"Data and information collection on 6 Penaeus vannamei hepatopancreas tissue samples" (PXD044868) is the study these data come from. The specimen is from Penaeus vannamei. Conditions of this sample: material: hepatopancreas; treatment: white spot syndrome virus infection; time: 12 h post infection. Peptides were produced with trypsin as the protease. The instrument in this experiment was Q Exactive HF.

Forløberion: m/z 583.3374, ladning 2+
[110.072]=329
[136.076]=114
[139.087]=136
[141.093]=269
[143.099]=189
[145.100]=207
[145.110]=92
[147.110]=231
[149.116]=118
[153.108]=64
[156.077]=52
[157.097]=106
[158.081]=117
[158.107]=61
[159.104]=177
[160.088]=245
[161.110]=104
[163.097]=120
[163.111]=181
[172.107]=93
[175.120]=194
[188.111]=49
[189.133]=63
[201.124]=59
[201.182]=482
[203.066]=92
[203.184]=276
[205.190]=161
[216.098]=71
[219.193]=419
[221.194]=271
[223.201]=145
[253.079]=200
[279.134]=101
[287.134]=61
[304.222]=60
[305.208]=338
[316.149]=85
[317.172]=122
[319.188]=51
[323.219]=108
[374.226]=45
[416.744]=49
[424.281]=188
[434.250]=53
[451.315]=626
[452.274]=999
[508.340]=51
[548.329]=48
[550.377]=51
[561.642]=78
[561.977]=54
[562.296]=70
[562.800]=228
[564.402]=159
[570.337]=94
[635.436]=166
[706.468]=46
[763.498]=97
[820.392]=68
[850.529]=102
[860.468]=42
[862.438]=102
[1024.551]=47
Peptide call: SDLSGAALK(itraq8)
Match probability: 0.90
Mass error: -4.7 ppm | Explained intensity: 14% | Cleavages seen: 7 of 8 | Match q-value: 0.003 | Protein: alpha-glucosidase (C7M84_005000, A0A423TJ01) | Position in protein: 330-338 | Protein's organism: Penaeus vannamei | Order taken from the database: S1-D2
Peak annotations:
b2: 203.066
b3: 316.149
y1: 451.315
y2: 564.402
y3: 635.436
y4: 706.468
y5: 763.498
y6: 850.529